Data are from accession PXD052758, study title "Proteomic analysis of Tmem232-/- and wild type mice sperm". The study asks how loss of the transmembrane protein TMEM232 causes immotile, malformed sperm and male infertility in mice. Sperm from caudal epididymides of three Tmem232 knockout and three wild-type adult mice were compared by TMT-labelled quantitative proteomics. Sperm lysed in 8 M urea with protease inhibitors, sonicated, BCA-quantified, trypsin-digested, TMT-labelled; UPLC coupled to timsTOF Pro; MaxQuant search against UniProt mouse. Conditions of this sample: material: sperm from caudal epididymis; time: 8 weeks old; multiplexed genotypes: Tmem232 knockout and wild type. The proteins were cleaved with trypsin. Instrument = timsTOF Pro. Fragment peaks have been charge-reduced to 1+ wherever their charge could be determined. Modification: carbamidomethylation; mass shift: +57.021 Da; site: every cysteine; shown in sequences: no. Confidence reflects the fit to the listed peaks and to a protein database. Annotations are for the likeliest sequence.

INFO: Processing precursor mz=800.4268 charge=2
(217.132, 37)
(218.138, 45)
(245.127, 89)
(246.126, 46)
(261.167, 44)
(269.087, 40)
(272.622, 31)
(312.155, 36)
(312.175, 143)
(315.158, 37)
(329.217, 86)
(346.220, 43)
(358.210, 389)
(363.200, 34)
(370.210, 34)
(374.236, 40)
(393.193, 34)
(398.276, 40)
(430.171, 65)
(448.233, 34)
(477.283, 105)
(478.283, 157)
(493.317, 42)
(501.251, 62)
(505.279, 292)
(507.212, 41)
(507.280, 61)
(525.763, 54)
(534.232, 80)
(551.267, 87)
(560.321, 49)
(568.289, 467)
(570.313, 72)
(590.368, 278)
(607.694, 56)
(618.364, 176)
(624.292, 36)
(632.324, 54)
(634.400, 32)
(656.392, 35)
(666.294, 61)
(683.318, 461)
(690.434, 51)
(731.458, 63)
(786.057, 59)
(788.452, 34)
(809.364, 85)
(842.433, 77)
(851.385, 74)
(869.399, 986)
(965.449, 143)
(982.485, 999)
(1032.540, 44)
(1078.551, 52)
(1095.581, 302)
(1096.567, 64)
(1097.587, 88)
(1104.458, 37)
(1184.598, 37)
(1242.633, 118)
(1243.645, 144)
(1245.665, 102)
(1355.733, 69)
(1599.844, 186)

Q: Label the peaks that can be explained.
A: y2 (312.175), y4 (568.289), y5 (683.318), y6 (869.399), y7 (982.485), y8 (1095.581), y9 (1242.633), y10 (1355.733), b2 (245.127), b3 (358.210), b4 (505.279), b5 (618.364), b6 (731.458), b8 (1032.540), y4-NH3 (551.267), y5-NH3 (666.294), y6-H2O (851.385), y7-NH3 (965.449), y8-NH3 (1078.551), a2 (217.132), a4 (477.283), a5 (590.368), p (1599.844), internal WDQ (430.171), internal FLLW (560.321), y9 13C (1243.645)

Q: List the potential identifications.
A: PFLFLLWDQQHR [0.99]

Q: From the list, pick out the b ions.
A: b2, b3, b4, b5, b6 and b8.

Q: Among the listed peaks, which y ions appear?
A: y2, y4, y5, y6, y7, y8, y9 and y10.